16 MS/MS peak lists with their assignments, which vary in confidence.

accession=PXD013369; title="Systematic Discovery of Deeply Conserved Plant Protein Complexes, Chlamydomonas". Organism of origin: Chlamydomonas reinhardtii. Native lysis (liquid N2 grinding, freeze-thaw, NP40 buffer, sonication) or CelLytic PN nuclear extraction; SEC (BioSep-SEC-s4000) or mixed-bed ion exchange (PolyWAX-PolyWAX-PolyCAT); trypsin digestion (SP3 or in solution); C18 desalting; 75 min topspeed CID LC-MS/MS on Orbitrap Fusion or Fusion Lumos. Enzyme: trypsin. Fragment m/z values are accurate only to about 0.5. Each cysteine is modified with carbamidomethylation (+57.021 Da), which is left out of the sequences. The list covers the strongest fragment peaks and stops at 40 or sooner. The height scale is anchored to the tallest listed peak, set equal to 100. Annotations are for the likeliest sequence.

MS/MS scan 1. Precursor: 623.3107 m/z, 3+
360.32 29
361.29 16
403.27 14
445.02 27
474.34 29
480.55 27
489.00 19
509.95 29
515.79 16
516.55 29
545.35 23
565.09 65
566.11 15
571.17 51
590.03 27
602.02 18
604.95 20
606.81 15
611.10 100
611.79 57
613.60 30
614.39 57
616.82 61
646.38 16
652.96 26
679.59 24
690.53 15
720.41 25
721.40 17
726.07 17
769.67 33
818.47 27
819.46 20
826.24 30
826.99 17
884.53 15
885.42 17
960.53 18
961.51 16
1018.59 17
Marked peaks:
611.10	b13^2+
565.09	y12^2+
616.82	precursor-H2O^3+
769.67	y16^2+
826.24	y17^2+
474.34	y4
818.47	y8
720.41	b7-H2O
545.35	y5
602.02	b13-H2O^2+
960.53	y10
726.07	y15^2+
646.38	y6
690.53	y14^2+
403.27	y3
Sequence: QSLSANHPAAAGDTAAVER with an M+2 precursor
Probability: 99%
Other candidates: nothing close

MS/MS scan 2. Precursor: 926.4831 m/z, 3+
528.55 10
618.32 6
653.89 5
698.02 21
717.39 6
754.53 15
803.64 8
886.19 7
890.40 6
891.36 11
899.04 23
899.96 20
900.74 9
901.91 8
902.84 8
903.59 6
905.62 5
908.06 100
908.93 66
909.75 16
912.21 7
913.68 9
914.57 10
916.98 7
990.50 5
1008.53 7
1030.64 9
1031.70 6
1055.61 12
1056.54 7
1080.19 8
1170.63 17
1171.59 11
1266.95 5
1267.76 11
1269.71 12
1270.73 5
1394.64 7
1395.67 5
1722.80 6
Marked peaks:
698.02	b13^2+
1170.63	y10
754.53	b14^2+
1269.71	y11
1055.61	y9
1171.59	y10 13C
528.55	y9^2+
1030.64	b19^2+
1080.19	b20^2+
1056.54	y9 13C
1394.64	b13
1008.53	b9
618.32	y5
717.39	y6
1270.73	y11 13C
990.50	b9-H2O
1395.67	b13 13C
Sequence: YPLADYALTPSMAIVDPQLVLNM[Oxidation]PK with an M+1 precursor
Probability: 90%
Other candidates: nothing close

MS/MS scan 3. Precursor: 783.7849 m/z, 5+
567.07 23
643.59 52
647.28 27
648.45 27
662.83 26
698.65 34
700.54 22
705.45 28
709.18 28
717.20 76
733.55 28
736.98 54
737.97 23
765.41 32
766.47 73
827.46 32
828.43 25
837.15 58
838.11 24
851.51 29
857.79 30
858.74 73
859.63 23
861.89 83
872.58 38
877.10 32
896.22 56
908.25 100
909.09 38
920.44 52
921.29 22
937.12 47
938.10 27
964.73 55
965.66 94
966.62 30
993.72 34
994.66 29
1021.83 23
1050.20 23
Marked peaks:
908.25	b16^2+
965.66	y8 or y25^3+
964.73	b17^2+
643.59	b11^2+ or b17^3+
993.72	y17^2+
877.10	y23^3+
765.41	b13^2+
851.51	y7
709.18	b12^2+
733.55	y19^3+
647.28	y5
662.83	y17^3+
1050.20	y18^2+
Sequence: AYVHHLLNAHEMLGEVLLEAHNTSHMNGFCQAIR with an M+2 precursor
Probability: 85%
Other candidates: nothing close

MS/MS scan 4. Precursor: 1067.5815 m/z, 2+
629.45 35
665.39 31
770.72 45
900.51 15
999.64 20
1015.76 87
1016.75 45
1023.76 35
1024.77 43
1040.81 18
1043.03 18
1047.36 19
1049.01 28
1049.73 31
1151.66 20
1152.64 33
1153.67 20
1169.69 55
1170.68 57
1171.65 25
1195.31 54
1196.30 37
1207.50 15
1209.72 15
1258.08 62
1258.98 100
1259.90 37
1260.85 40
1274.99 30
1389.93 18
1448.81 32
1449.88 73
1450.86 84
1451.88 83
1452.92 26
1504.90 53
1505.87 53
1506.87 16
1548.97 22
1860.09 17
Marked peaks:
1504.90	b12
1505.87	b12 13C
629.45	y7
999.64	b8
1389.93	b11
900.51	b7
Sequence: YRPCPLLVQYVDAGLLGAK with an M+1 precursor
Probability: 45%
Other candidates: nothing close

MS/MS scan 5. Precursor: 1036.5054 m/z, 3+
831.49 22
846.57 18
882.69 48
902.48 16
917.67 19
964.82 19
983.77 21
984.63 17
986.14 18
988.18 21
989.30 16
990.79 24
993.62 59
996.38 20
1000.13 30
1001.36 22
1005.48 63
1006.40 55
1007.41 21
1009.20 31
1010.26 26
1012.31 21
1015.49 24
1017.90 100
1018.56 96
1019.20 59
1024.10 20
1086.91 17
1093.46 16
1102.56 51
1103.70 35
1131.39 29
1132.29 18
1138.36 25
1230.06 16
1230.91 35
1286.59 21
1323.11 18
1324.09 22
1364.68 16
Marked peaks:
1102.56	y10
882.69	b17^2+
1230.91	y11
1103.70	y10 13C
1131.39	b22^2+
917.67	y8
846.57	y7
1323.11	b25-H2O^2+
1364.68	b13
Sequence: GLGCDVTCGEMALATNLLQGQASEWALLK with an M+1 precursor
Probability: 55%
Other candidates: nothing close

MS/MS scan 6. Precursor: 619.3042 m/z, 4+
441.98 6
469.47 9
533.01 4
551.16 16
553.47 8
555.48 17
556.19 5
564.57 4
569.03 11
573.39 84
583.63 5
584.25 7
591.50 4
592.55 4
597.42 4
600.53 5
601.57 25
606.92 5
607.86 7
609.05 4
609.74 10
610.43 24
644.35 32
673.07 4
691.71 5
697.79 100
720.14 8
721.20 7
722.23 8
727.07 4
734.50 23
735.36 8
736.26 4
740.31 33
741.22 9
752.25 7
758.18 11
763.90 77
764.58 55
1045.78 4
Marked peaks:
697.79	y20^3+
763.90	y22^3+
740.31	y21^3+
644.35	y19^3+
758.18	y6
673.07	y13^2+
1045.78	y20^2+
Sequence: ALAQCASNLSIKGDAGASDMLSHR with an M+1 precursor
Probability: 60%
Other candidates: nothing close

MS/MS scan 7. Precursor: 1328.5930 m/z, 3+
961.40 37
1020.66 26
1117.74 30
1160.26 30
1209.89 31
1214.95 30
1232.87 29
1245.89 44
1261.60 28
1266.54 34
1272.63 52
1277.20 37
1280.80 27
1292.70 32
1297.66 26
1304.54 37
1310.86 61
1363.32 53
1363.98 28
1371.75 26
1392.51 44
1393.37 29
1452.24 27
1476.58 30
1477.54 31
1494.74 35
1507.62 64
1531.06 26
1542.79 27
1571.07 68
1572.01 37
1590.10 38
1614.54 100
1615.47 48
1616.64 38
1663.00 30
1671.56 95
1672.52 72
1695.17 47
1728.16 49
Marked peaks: none
Sequence: unassigned

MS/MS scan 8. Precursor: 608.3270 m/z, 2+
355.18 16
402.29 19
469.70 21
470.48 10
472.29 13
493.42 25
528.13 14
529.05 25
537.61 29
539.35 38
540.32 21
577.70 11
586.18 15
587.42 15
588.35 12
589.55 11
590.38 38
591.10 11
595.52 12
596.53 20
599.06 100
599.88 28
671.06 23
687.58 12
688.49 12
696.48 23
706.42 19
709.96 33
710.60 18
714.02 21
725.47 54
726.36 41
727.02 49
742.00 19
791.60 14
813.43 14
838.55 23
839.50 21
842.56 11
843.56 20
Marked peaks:
599.06	precursor-H2O^2+
725.47	y5
539.35	y4
493.42	y7^2+
529.05	y8^2+
838.55	y6
402.29	y3
813.43	b7
472.29	b5-H2O
Sequence: GTAFLWHQVR with an M+1 precursor
Probability: 99%
Other candidates: nothing close

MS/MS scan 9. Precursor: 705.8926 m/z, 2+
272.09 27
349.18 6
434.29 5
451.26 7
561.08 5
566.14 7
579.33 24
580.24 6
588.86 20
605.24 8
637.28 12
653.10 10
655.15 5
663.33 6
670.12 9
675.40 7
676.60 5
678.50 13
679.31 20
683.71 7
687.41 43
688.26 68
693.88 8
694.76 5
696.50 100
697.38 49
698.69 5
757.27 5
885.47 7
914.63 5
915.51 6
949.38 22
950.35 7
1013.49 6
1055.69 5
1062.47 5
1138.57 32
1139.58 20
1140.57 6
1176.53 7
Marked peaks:
696.50	precursor-H2O^2+
1138.57	b10
272.09	y2
1139.58	b10 13C
653.10	b6
885.47	y7
1013.49	y8
757.27	y6
434.29	y7-H2O^2+
Sequence: LLGLQQQLEDPR with an M+1 precursor
Probability: 40%
Other candidates: nothing close

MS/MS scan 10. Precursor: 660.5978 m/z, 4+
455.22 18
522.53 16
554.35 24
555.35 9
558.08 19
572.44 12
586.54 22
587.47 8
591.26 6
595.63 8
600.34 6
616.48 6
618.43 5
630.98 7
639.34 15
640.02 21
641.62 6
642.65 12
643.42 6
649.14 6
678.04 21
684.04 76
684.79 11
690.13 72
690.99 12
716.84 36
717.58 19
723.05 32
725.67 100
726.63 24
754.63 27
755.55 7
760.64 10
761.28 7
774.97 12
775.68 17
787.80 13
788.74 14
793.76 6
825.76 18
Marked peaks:
725.67	y13^2+
690.13	y12^2+
723.05	y20^3+
554.35	b5-H2O
455.22	b4-H2O
825.76	y15^2+
522.53	y9^2+
774.97	y14^2+
572.44	b5
760.64	y21^3+
555.35	b5-H2O 13C
630.98	b12^2+
Sequence: EMVLVSDSQTVATYAPLLAHHISR with an M+1 precursor
Probability: 99%
Other candidates: nothing close

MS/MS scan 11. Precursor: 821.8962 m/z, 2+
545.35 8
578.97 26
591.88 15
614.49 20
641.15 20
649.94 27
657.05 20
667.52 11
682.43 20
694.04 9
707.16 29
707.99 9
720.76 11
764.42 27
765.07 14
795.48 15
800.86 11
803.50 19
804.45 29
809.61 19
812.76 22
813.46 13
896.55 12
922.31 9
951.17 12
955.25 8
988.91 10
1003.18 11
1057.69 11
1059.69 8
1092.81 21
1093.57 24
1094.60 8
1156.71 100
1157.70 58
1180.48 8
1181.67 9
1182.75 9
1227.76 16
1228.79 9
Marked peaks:
1156.71	y9
1157.70	y9 13C
649.94	y11^2+
764.42	y13^2+
578.97	y9^2+
682.43	y5
614.49	y10^2+
1227.76	y10
795.48	y6
896.55	y7
1228.79	y10 13C
1059.69	y8
545.35	y4
Sequence: DNN[Deamidated]AAPYTLHQLER
Probability: 55%
Other candidates: DN[Deamidated]NAAPYTLHQLER [45%]

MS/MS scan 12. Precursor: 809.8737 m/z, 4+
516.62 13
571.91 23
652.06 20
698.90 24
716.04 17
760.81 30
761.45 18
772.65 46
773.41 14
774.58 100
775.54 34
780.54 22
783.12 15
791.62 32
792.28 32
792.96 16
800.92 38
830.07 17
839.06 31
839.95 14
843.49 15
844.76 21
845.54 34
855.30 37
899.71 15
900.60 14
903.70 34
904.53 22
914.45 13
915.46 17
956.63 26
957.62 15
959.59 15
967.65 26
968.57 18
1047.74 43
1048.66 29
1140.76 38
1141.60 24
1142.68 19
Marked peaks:
774.58	y13^2+
1047.74	y17^2+
1140.76	y18^2+
903.70	y15^2+
839.06	y14^2+
760.81	y18^3+
956.63	b8
967.65	y16^2+
698.90	y17^3+
571.91	b9^2+
780.54	b12^2+
844.76	b13^2+
652.06	b10^2+
716.04	b11^2+
957.62	b8 13C
843.49	b7
Sequence: RYPNAQLLWCQEEPMNMGAYM[Oxidation]HVQPR with an M+1 precursor
Probability: 45%
Other candidates: RYPNAQLLWCQEEPMNM[Oxidation]GAYMHVQPR with an M+1 precursor [30%]; RYPNAQLLWCQEEPM[Oxidation]NMGAYMHVQPR with an M+1 precursor [15%]

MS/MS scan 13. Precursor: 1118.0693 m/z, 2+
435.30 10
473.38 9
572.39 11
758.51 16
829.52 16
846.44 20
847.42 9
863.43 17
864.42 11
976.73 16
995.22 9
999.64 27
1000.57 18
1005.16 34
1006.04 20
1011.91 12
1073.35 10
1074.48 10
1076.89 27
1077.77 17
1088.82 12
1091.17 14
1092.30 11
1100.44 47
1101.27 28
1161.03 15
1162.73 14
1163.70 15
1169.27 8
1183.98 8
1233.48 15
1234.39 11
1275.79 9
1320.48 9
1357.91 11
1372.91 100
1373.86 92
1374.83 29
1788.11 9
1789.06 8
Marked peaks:
1372.91	y13
1373.86	y13 13C
999.64	y10
846.44	b8-NH3
1000.57	y10 13C
863.43	b8
829.52	y8
758.51	y7
1162.73	y11
1011.91	y19^2+
864.42	b8 13C
572.39	y6
473.38	y5
1275.79	y12
847.42	b8-NH3 13C
1788.11	y17
1789.06	y17 13C
Sequence: VNAYN[Deamidated]GGWPLYGLAWVAGAVR
Probability: 90%
Other candidates: nothing close

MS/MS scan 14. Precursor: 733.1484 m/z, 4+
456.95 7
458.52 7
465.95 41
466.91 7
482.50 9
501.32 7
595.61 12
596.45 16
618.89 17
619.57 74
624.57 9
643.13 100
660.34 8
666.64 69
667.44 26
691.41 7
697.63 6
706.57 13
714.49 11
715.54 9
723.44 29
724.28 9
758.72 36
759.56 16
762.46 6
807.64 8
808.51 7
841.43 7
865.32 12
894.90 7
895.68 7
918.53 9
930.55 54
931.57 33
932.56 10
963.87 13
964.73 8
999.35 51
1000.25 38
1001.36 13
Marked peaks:
643.13	b23^3+ or b15-H2O^2+
666.64	b24^3+
930.55	y10
999.35	b24^2+
465.95	y10^2+
758.72	b18^2+
931.57	y10 13C
963.87	b23^2+
706.57	y16^2+
595.61	b6 or b21^3+
482.50	b17^3+
691.41	y7
501.32	y11^2+
762.46	y8
Sequence: RKPAAASAAPPAAAAAAAPGNAAAPAATTTAAAR with an M+3 precursor
Probability: 90%
Other candidates: nothing close

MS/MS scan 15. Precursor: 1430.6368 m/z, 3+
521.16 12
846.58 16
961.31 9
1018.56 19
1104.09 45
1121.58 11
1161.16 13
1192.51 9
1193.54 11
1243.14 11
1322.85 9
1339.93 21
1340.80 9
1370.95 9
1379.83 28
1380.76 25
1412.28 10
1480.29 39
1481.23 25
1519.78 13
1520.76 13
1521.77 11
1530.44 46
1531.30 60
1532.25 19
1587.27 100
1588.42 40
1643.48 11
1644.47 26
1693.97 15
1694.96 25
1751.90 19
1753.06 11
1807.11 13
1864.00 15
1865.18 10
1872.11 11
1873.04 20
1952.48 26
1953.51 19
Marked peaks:
1587.27	y27^2+
1530.44	y26^2+
1104.09	y19^2+
1480.29	y25^2+
1379.83	y23^2+
1952.48	y33^2+
1339.93	y34^3+
846.58	y14^2+
1520.76	y12 13C
1519.78	y12
521.16	y3
1872.11	y32^2+
1243.14	y21^2+
1121.58	y8
961.31	y16^2+
1322.85	y22^2+
Sequence: ATVLCNQNTILTAENCYDGIDN[Deamidated]DGDGLIDKLDEDCWR with an M+2 precursor
Probability: 80%
Other candidates: ATVLCNQNTILTAEN[Deamidated]CYDGIDNDGDGLIDKLDEDCWR with an M+2 precursor [10%]

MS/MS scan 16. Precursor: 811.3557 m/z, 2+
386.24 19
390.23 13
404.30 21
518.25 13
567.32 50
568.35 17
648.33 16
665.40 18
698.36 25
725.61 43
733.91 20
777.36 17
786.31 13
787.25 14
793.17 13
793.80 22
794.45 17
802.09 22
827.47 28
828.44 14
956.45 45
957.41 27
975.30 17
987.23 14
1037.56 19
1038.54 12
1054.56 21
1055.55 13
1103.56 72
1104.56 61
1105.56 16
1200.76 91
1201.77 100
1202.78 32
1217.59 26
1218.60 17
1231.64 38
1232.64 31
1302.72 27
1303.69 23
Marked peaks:
1103.56	y8
1104.56	y8 13C
567.32	y4
956.45	y7
725.61	y11^2+
1231.64	y9
1232.64	y9 13C
827.47	y6
957.41	y7 13C
1302.72	y10
1217.59	b10
698.36	y5
1303.69	y10 13C
802.09	precursor-H2O^2+
404.30	y3
1054.56	b9
1037.56	b9-NH3
386.24	y3-H2O
665.40	b6
1218.60	b10 13C
777.36	b7-NH3
794.45	b7
568.35	y4 13C
648.33	b6-NH3
828.44	y6 13C
518.25	b5
390.23	b4
1055.55	b9 13C
1038.54	b9-NH3 13C
Sequence: GNFAQFEEMYEQK with an M+1 precursor
Probability: 99%
Other candidates: nothing close